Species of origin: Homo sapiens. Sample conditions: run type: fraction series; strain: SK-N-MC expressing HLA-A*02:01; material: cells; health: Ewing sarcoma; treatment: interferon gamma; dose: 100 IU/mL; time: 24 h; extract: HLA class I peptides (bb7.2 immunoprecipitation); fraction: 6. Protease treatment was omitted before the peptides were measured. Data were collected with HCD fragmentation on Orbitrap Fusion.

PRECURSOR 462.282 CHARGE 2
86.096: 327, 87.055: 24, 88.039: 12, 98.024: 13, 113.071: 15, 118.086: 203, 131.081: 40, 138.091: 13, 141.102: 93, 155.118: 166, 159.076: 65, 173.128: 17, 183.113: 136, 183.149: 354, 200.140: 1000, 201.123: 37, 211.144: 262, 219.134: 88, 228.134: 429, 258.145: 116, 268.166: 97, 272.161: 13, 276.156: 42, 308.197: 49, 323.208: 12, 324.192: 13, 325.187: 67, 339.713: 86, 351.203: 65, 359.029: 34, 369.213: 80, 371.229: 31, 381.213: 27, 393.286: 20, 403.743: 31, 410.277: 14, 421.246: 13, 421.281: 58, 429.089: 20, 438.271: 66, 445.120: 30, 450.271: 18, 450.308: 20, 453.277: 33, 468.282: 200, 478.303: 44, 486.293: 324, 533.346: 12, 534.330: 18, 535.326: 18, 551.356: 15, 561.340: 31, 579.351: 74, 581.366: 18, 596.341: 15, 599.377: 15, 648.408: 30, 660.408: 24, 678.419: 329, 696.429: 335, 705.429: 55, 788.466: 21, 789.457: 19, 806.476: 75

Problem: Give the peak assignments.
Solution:
mz,ion
118.09,y1
219.13,y2
276.16,y3
486.29,y5
599.38,y6
696.43,y7
228.13,b2
325.19,b3
438.27,b4
535.33,b5
648.41,b6
705.43,b7
806.48,b8
201.12,y2-H2O
258.15,y3-H2O
371.23,y4-H2O
468.28,y5-H2O
581.37,y6-H2O
678.42,y7-H2O
421.25,b4-NH3
788.47,b8-H2O
789.46,b8-NH3
87.06,a1
200.14,a2
410.28,a4
453.28,precursor-H2O++
131.08,internal GT-CO
159.08,internal GT
183.15,internal IP-CO
211.14,internal IP
268.17,internal PLG
272.16,internal LGT
308.20,internal PLP
369.21,internal PLGT
421.28,internal IPLP
478.30,internal PLPLG
579.35,internal PLPLGT
86.10,L/I immonium

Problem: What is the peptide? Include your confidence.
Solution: NIPLPLGTV - near certain

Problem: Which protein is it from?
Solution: Sodium/potassium-transporting ATPase subunit alpha-1 (ATP1A1, P05023), residues 797 to 805; it is shared, with other genes numbering 1.